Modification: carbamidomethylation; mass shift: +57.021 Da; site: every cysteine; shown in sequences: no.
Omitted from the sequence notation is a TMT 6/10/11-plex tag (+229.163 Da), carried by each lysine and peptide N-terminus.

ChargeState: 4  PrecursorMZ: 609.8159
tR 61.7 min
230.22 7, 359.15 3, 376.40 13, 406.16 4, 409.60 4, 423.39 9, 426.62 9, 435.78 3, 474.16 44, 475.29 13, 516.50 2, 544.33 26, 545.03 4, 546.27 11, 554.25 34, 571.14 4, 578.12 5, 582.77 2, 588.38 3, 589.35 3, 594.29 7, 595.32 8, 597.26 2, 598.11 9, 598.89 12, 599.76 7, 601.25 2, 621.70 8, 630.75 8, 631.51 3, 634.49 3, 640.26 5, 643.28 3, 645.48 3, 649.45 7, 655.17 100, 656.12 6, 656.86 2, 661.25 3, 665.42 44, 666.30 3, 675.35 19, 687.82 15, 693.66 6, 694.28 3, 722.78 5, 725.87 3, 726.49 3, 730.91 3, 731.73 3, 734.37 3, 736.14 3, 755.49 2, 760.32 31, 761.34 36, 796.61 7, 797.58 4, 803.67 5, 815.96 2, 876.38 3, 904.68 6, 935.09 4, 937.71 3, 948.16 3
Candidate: EDTNRFDLELYNEAVK plus a sodium ion in place of a proton (+21.982 Da), site not determined
How sure: 0.90
Protein match: Replication protein A 14 kDa subunit (Rpa3, Q9CQ71)
Residues: 89-104
Species: Mus musculus
Assignments:
230.22 7 "?", 359.15 3 "?", 376.40 13 "y(1)", 406.16 4 "?", 409.60 4 "?", 423.39 9 "b(5)^2", 426.62 9 "?", 435.78 3 "?", 474.16 44 "b(2)", 475.29 13 "?", 516.50 2 "?", 544.33 26 "y(7)^2", 545.03 4 "?", 546.27 11 "y(3)", 554.25 34 "b(7)^2", 571.14 4 "?", 578.12 5 "?", 582.77 2 "?", 588.38 3 "?", 589.35 3 "?", 594.29 7 "?", 595.32 8 "?", 597.26 2 "?", 598.11 9 "?", 598.89 12 "?", 599.76 7 "?", 601.25 2 "?", 621.70 8 "y(13)^3", 630.75 8 "?", 631.51 3 "?", 634.49 3 "?", 640.26 5 "?", 643.28 3 "?", 645.48 3 "?", 649.45 7 "?", 655.17 100 "y(14)^3", 656.12 6 "?", 656.86 2 "?", 661.25 3 "?", 665.42 44 "y(9)^2", 666.30 3 "?", 675.35 19 "b(9)^2", 687.82 15 "?", 693.66 6 "?", 694.28 3 "?", 722.78 5 "?", 725.87 3 "?", 726.49 3 "?", 730.91 3 "?", 731.73 3 "?", 734.37 3 "?", 736.14 3 "?", 755.49 2 "?", 760.32 31 "?", 761.34 36 "?", 796.61 7 "?", 797.58 4 "?", 803.67 5 "?", 815.96 2 "?", 876.38 3 "?", 904.68 6 "?", 935.09 4 "?", 937.71 3 "?", 948.16 3 "?"

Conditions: Species in the dataset: Homo sapiens and Mus musculus. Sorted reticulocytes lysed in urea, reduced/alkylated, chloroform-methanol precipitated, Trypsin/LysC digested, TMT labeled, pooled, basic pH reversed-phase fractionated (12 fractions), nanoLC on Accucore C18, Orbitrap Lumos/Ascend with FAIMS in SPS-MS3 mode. The sample: material: sorted blood reticulocytes; method: TMT multiplexed, SPS-MS3 with FAIMS; fraction: BPRP fraction 09. Digested with trypsin. Method used for fragmentation: CID. The fragment scans are low resolution (about ±0.5 m/z).